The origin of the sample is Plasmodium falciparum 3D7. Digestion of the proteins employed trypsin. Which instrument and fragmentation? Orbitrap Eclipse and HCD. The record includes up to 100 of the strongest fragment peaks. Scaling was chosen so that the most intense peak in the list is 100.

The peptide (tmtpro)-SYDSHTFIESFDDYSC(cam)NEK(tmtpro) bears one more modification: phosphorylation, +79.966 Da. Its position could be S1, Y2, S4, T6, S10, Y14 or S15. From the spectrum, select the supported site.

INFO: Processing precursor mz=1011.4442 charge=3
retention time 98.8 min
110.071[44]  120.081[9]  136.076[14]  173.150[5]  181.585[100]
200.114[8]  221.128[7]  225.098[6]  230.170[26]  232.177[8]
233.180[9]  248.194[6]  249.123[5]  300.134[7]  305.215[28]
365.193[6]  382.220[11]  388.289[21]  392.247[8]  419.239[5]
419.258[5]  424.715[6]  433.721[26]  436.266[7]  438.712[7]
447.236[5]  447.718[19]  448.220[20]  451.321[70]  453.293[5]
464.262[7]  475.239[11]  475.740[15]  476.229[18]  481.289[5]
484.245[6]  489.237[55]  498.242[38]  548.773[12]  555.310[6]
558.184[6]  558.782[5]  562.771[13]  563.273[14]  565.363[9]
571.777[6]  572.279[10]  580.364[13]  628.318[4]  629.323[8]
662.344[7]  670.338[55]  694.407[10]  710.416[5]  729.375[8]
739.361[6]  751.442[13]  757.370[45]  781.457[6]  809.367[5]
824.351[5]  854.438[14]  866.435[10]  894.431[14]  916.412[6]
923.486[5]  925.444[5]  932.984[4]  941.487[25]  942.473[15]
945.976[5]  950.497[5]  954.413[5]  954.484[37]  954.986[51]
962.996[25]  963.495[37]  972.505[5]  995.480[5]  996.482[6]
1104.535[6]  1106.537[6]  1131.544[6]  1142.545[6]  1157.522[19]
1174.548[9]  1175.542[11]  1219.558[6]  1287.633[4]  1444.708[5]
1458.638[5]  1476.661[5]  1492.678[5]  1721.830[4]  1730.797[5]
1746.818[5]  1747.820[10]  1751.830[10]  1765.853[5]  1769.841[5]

Assigned site S10: (tmtpro)-SYDSHTFIES(ph)FDDYSC(cam)NEK(tmtpro). The site that agrees with b(6) 2+ at 498.242, b(7) 2+ at 571.777 and b(7) at 1142.545 is S10 and not T6. S10 fits y(6) at 1104.535 and y(7) at 1219.558; the alternative, Y14, fails to. S10 fits y(6) at 1104.535 and y(7) at 1219.558; the alternative, S15, fails to.

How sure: good, 95%
Peak identities: y(1) (451.32); y(2) (580.36); y(3) (694.41); y(4) (854.44); y(6) (1104.54); y(7) (1219.56); b(1) (392.25); b(2) (555.31); b(3) (670.34); b(4) (757.37); b(5) (894.43); b(5) 2+ (447.72); b(6) (995.48); b(6) 2+ (498.24); b(7) (1142.55); b(7) 2+ (571.78); b(8) 2+ (628.32); b(4)-H2O (739.36); b(5)-H2O 2+ (438.71); b(6)-H2O 2+ (489.24); b(7)-H2O 2+ (562.77); a(4) (729.38); a(5) (866.44); imm. H (110.07); imm. F (120.08); imm. Y (136.08); whole tag (305.22); b(5) 2+ iso1 (448.22); b(7)-H2O 2+ iso1 (563.27)